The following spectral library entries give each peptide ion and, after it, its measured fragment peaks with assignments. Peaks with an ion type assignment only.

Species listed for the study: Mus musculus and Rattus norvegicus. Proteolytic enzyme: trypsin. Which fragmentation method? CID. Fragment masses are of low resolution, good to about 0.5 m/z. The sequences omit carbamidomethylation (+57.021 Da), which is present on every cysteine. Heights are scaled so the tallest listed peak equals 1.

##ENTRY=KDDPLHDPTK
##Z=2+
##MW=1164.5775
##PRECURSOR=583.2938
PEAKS
#1 226.22 / 0.08 [b2-H2O]
#2 244.18 / 0.06 [b2]
#3 327.25 / 0.07 [y3-H2O]
#4 341.13 / 0.10 [b3-H2O]
#5 345.15 / 0.50 [y3]
#6 359.10 / 0.29 [b3]
#7 404.25 / 0.06 [y7^2]
#8 460.33 / 0.06 [y4]
#9 519.25 / 0.13 [y9^2]
#10 597.37 / 0.06 [y5]
#11 693.39 / 0.07 [y6-NH3]
#12 706.33 / 0.10 [b6]
#13 789.48 / 0.06 [y7-H2O]
#14 804.42 / 0.11 [b7-NH3]
#15 807.47 / 0.81 [y7]
#16 821.43 / 1.00 [b7]
#17 922.46 / 0.14 [y8]
#18 1001.49 / 0.04 [b9-H2O]
#19 1037.52 / 0.26 [y9]
Chance of being right: 0.99

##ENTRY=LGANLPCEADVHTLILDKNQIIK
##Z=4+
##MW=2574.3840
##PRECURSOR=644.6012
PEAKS
#1 469.21 / 0.03 [b5]
#2 566.25 / 0.22 [b6]
#3 703.26 / 1.00 [y18^3]
#4 718.67 / 0.03 [y12^2]
#5 740.79 / 0.15 [y19^3]
#6 767.88 / 0.02 [y13^2]
#7 825.76 / 0.03 [y14^2]
#8 861.16 / 0.05 [y15^2]
#9 925.67 / 0.05 [y16^2]
#10 1005.81 / 0.03 [y17^2]
#11 1054.29 / 0.18 [y18^2]
Chance of being right: 0.99

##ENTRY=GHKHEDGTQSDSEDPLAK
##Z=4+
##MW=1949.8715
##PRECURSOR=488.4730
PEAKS
#1 398.39 / 0.31 [b11^3]
#2 428.34 / 0.65 [y4]
#3 429.42 / 0.17 [y4 13C]
#4 495.80 / 1.00 [b9^2]
#5 539.47 / 0.34 [b10^2]
#6 543.29 / 0.93 [y5]
#7 544.41 / 0.15 [y5 13C]
#8 640.23 / 0.15 [b12^2]
#9 672.44 / 0.16 [y6]
#10 759.47 / 0.31 [y7]
Chance of being right: 0.99

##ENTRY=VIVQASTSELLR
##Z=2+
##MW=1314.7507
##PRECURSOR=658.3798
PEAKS
#1 213.18 / 0.09 [b2]
#2 288.20 / 0.09 [y2]
#3 312.12 / 0.11 [b3]
#4 412.29 / 0.12 [a4]
#5 440.26 / 0.08 [b4]
#6 483.41 / 0.08 [a5]
#7 511.33 / 0.24 [b5]
#8 552.31 / 0.48 [y10^2]
#9 598.39 / 0.09 [b6]
#10 617.44 / 0.35 [y5]
#11 618.30 / 0.14 [y5 13C]
#12 681.39 / 0.10 [b7-H2O]
#13 699.51 / 0.09 [b7]
#14 718.55 / 0.32 [y6]
#15 769.46 / 0.19 [b8-NH3]
#16 786.49 / 0.10 [b8]
#17 805.54 / 1.00 [y7]
#18 876.51 / 0.93 [y8]
#19 1004.58 / 0.61 [y9]
#20 1103.65 / 0.31 [y10]
#21 1141.78 / 0.08 [b11]
Chance of being right: 0.99

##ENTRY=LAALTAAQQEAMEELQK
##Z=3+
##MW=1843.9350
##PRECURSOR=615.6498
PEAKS
#1 341.29 / 0.21 [a4]
#2 369.29 / 0.18 [b4]
#3 388.27 / 0.15 [y3]
#4 452.37 / 0.14 [b5-H2O]
#5 470.35 / 0.20 [b5]
#6 499.31 / 0.61 [b10^2]
#7 517.16 / 0.39 [y4]
#8 523.32 / 0.16 [b6-H2O]
#9 534.88 / 0.33 [b11^2]
#10 541.42 / 0.33 [b6]
#11 553.27 / 0.16 [y9^2]
#12 646.39 / 0.92 [y5]
#13 647.52 / 0.41 [y5 13C]
#14 688.53 / 0.33 [y12^2]
#15 720.41 / 0.13 [b14-H2O^2]
#16 729.32 / 0.25 [b14^2]
#17 739.11 / 0.64 [y13^2]
#18 740.48 / 0.14 [b8]
#19 759.43 / 0.26 [y6-H2O]
#20 760.43 / 0.34 [y6-NH3]
#21 777.36 / 1.00 [y6]
#22 778.51 / 0.23 [y6 13C]
#23 786.07 / 0.22 [b15^2]
#24 795.63 / 0.24 [y14^2]
#25 830.88 / 0.40 [y15^2]
#26 848.46 / 0.52 [y7]
#27 849.62 / 0.15 [y7 13C]
#28 866.59 / 0.15 [y16^2]
#29 977.52 / 0.23 [y8]
#30 997.58 / 0.20 [b10]
#31 1068.54 / 0.30 [b11]
Chance of being right: 0.99